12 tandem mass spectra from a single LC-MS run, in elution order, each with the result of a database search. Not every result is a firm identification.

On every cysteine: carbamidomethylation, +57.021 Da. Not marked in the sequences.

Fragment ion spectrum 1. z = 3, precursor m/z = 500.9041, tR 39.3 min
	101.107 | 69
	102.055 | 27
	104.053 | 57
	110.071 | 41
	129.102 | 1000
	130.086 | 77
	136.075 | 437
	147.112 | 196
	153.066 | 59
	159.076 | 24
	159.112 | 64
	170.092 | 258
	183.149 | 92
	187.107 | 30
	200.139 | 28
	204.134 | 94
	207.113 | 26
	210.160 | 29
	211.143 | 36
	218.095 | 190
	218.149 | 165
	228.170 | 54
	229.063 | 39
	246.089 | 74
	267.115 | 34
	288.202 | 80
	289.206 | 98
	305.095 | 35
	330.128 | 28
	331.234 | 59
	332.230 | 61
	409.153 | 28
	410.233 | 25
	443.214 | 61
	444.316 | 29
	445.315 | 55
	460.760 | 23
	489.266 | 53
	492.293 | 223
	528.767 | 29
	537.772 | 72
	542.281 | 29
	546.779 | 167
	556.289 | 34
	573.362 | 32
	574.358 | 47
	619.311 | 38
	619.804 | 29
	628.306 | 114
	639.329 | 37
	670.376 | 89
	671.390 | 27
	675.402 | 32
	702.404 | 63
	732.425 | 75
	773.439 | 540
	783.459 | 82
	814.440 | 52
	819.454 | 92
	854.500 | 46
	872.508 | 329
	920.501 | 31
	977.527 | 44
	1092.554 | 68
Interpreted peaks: none
Plausible peptides: unidentified
A peptide near this m/z would explain some peaks: KVAEEIIAK [z=2] - y_1 147.112, y_2 218.149, b_2 228.170, y_3 331.234, y_4 444.316, y_5 573.362, b_6 670.376, y_6 702.404, y_7 773.439, b_7 783.459, b_8 854.500, y_8 872.508

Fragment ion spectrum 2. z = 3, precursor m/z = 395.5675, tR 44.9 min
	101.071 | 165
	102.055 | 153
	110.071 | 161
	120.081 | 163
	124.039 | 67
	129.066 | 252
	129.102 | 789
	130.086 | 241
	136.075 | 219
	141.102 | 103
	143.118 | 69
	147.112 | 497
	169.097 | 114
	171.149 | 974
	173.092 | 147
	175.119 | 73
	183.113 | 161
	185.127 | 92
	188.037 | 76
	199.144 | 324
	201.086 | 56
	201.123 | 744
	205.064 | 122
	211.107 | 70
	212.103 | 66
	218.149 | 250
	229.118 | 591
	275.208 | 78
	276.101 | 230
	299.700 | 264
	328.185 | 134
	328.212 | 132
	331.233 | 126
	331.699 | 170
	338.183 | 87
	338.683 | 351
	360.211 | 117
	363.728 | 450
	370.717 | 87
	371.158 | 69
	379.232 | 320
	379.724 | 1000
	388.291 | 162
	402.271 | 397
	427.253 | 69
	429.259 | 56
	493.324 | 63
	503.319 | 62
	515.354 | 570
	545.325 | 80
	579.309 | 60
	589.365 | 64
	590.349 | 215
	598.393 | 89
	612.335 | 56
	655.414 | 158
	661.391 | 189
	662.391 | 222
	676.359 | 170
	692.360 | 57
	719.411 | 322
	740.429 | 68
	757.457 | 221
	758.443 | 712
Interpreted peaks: [(147.112, "y_1"), (655.414, "y_6"), (328.212, "y_6++"), (201.123, "b_2"), (740.429, "b_7"), (129.102, "y_1-H2O"), (130.086, "y_1-NH3"), (183.113, "b_2-H2O")]
Plausible peptides:
* TVTDIIPIANK: 40%
* KPEQLTDLLK: 20%
The fragments do not clearly separate these candidates.
Further peaks fit a co-eluting peptide: AGM(ox)IALAK [z=2] - b_2 129.066, y_2 218.149, b_3 276.101, y_3 331.233, y_4 402.271, y_5 515.354, y_6 662.391, y_7 719.411

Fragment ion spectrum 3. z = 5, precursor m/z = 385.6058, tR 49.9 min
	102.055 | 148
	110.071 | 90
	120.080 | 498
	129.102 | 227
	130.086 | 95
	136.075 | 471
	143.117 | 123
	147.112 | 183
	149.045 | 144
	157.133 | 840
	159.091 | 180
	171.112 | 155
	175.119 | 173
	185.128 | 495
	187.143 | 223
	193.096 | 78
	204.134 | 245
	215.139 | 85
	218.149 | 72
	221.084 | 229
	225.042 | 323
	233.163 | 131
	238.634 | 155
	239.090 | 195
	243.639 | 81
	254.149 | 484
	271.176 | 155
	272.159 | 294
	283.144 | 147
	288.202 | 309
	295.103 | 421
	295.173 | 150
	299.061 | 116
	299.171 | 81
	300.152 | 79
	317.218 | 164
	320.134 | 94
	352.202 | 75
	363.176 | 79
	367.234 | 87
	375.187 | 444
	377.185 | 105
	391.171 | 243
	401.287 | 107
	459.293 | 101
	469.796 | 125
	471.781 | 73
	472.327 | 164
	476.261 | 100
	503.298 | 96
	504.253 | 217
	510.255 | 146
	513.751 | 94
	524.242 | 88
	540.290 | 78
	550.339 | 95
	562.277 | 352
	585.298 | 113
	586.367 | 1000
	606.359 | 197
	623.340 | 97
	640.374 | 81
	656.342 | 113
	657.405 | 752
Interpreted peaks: none
Plausible peptides: no reliable match
A peptide near this m/z would explain some peaks: IANALLR [z=2] - y_1 175.119, b_2 185.128, y_2 288.202, b_3 299.171, y_3 401.287, y_4 472.327, y_5 586.367, y_6 657.405

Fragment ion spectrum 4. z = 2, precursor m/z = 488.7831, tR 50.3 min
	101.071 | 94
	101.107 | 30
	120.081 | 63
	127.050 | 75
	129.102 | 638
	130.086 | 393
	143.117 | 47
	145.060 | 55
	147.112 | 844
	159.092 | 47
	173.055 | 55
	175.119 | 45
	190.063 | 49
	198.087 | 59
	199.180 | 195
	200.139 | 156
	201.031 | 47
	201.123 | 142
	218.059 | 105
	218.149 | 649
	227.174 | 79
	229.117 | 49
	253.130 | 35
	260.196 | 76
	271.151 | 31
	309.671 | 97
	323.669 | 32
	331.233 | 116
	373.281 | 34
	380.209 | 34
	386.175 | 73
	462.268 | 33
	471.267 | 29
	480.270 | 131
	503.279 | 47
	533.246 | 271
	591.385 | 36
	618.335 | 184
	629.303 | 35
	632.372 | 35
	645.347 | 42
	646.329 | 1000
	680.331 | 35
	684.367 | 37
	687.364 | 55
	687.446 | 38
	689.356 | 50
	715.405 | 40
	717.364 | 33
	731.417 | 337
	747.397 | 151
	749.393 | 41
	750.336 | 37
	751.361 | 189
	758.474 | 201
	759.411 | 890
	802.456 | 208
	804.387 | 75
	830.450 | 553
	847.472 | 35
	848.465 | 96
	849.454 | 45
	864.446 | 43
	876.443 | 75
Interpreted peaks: none
Plausible peptides: not identified

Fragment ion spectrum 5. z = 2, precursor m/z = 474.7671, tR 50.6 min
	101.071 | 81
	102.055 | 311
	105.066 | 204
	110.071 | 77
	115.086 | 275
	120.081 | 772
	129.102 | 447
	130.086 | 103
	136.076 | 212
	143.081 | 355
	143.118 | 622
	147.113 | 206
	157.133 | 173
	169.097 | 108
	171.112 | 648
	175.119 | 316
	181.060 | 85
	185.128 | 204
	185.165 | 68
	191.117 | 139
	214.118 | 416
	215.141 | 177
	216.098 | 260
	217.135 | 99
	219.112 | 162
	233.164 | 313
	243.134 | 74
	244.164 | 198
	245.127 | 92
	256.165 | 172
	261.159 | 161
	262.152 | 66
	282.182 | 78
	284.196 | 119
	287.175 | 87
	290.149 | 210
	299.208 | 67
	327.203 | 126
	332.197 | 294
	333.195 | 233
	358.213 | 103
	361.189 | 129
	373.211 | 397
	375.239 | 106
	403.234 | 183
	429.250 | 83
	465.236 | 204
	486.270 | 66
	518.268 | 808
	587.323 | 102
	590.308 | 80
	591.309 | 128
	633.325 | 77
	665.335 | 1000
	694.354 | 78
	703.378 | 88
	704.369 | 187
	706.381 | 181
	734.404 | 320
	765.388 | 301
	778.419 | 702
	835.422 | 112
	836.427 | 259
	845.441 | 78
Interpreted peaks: [(175.119, "y_1"), (518.268, "y_5"), (665.335, "y_6"), (778.419, "y_7"), (171.112, "b_2"), (284.196, "b_3"), (703.378, "b_7"), (143.118, "a_2"), (101.071, "immonium Q"), (120.081, "immonium F")]
Plausible peptides:
* AVLFGSQAR: 75%
Further peaks fit a co-eluting peptide: IAAENYLR [z=2] - b_2 185.128, b_3 256.165, y_5 694.354, y_6 765.388, y_7 836.427

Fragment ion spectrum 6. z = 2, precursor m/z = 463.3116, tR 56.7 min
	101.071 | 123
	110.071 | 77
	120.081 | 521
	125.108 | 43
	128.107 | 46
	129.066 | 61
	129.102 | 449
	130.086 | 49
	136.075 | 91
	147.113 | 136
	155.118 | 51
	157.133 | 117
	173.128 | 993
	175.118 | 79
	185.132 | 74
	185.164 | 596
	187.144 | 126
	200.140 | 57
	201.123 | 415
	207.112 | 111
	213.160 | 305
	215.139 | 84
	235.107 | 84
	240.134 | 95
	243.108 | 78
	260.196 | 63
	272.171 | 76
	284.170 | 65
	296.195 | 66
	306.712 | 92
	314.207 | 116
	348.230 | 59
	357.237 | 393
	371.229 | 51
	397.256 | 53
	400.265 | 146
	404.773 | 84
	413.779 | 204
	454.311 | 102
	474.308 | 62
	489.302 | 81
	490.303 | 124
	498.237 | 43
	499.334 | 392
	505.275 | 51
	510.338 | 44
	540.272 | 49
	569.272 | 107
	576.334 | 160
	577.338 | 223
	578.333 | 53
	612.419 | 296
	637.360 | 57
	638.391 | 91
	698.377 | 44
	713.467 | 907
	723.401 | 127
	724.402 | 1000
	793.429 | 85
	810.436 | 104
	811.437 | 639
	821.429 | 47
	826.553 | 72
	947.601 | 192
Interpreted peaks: none
Plausible peptides: none found

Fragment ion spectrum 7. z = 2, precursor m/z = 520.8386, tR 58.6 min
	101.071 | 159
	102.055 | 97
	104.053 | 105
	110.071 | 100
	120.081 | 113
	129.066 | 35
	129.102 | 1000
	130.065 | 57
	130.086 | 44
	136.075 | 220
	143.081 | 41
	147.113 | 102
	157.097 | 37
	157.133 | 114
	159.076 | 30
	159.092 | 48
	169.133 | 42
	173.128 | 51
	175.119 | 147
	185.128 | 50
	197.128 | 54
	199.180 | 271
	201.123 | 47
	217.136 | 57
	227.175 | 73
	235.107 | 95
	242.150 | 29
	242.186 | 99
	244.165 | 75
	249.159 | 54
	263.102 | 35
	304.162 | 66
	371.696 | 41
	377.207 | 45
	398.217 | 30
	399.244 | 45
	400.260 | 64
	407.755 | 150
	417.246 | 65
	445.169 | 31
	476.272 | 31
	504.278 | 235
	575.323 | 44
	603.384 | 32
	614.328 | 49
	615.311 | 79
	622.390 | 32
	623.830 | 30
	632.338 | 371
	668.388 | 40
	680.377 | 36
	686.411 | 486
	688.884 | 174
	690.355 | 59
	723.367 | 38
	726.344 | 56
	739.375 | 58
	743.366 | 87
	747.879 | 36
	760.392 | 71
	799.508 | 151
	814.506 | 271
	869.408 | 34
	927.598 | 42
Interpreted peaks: none
Plausible peptides: none found

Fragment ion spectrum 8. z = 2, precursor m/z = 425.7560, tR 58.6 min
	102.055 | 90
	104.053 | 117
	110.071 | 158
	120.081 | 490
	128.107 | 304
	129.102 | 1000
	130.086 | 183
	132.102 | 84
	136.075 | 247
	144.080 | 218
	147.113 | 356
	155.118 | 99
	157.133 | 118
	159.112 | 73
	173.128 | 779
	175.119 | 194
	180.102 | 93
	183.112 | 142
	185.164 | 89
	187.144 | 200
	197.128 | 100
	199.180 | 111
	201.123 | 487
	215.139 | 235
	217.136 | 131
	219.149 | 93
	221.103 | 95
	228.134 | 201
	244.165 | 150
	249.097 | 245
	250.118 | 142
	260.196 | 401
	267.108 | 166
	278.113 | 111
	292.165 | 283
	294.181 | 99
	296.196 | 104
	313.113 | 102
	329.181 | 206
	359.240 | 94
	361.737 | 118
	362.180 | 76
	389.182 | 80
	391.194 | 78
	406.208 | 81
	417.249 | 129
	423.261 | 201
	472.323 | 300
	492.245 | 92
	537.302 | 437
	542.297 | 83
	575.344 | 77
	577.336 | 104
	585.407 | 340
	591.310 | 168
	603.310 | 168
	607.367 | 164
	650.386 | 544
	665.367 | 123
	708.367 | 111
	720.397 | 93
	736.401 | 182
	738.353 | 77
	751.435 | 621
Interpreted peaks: [(132.102, "y_1"), (260.196, "y_2"), (423.261, "y_3"), (537.302, "y_4"), (650.386, "y_5"), (751.435, "y_6"), (201.123, "b_2"), (591.310, "b_5"), (183.112, "b_2-H2O"), (296.196, "b_3-H2O"), (173.128, "a_2"), (329.181, "int(TIN)"), (391.194, "int(INY)"), (406.208, "int(NYK)"), (492.245, "int(TINY)"), (136.075, "immonium Y")]
Plausible peptides:
* VTINYKL: 98%

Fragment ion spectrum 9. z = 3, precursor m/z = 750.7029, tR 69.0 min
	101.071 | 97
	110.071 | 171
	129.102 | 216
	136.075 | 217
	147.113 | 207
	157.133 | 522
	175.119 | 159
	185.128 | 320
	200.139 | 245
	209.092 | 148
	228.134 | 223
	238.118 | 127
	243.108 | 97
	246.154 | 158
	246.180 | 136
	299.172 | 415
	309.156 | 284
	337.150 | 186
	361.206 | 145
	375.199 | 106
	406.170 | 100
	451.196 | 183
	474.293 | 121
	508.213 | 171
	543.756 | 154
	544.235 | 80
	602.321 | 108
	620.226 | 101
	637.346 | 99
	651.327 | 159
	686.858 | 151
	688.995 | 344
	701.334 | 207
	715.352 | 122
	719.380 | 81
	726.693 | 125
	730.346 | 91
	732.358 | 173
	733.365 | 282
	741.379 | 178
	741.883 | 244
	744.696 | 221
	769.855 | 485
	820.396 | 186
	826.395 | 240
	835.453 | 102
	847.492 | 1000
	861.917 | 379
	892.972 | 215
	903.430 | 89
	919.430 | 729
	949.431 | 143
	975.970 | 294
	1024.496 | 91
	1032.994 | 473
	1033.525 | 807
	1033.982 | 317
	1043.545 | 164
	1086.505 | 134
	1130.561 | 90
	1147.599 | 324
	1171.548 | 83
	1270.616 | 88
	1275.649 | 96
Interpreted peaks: none
Plausible peptides: not identified
A peptide near this m/z would explain some peaks: EPGANGEPLYLDVK [z=2] - y_1 147.113, y_2 246.180, y_3 361.206, y_4 474.293, y_7 847.492, y_10 1147.599, y_12 1275.649

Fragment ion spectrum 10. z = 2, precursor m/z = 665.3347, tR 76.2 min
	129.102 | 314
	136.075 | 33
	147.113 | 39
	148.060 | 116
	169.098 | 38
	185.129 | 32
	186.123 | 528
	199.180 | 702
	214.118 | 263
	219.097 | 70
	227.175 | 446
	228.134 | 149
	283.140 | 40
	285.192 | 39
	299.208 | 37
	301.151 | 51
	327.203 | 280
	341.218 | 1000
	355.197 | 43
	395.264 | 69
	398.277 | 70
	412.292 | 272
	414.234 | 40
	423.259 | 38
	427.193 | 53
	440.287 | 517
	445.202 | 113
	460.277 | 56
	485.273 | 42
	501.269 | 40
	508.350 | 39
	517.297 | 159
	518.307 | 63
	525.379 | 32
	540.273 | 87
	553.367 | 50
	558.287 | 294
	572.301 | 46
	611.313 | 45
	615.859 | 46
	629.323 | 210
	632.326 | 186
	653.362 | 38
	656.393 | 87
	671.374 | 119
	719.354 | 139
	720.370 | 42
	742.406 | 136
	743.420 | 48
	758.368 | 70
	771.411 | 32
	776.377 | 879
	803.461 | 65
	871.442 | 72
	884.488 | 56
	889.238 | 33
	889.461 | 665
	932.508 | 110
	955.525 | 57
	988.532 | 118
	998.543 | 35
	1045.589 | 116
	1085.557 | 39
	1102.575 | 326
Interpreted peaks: none
Plausible peptides: unassigned
A peptide near this m/z would explain some peaks: IINVLGSDGKLAE [z=2] - y_1 148.060, y_2 219.097, b_2 227.175, b_3 341.218, b_4 440.287, y_4 460.277, y_5 517.297, b_5 553.367, y_6 632.326, y_7 719.354, y_8 776.377, y_9 889.461, y_10 988.532, y_11 1102.575

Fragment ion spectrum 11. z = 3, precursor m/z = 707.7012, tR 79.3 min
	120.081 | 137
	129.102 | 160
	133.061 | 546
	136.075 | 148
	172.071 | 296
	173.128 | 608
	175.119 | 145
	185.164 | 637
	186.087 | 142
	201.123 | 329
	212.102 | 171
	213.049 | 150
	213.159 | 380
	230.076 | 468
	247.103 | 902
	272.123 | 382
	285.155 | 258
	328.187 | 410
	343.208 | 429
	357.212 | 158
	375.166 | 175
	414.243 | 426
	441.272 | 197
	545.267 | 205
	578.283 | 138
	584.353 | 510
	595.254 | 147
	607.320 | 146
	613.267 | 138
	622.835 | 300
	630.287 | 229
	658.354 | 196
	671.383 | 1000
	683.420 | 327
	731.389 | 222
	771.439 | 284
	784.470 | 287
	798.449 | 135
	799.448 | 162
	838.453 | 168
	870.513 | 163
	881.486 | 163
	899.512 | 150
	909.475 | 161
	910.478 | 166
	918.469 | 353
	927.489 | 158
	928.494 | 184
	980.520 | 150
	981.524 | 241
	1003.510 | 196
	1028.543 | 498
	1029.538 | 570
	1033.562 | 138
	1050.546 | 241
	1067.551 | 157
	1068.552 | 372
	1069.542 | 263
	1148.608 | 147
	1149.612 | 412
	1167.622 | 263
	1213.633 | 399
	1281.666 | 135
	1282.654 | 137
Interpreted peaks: none
Plausible peptides: unidentified

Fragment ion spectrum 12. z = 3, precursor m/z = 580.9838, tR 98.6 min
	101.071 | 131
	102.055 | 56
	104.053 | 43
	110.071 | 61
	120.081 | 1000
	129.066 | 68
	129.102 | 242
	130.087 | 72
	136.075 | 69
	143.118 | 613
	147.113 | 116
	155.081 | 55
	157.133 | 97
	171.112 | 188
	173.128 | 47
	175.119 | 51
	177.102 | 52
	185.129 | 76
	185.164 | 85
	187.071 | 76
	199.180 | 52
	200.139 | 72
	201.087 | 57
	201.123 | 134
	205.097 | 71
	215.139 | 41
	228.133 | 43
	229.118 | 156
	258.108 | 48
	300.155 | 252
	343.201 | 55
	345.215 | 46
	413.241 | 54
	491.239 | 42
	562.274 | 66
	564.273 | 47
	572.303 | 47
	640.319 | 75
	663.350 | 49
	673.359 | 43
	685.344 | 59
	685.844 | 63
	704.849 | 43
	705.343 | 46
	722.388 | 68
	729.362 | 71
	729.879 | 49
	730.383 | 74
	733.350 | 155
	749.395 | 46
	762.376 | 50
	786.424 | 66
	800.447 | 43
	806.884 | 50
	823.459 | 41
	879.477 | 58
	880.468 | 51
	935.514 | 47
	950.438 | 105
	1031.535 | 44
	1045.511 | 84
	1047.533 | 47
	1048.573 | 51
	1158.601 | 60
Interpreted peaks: none
Plausible peptides: unknown

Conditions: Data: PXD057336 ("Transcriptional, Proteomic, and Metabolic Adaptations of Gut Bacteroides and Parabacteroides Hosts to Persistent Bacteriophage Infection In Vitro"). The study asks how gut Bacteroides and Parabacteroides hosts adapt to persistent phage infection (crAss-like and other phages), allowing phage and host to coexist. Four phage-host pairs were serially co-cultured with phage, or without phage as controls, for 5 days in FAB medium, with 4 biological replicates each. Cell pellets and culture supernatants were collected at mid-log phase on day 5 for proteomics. Enzyme used for proteolysis: trypsin. Instrument: Orbitrap Exploris 480, HCD.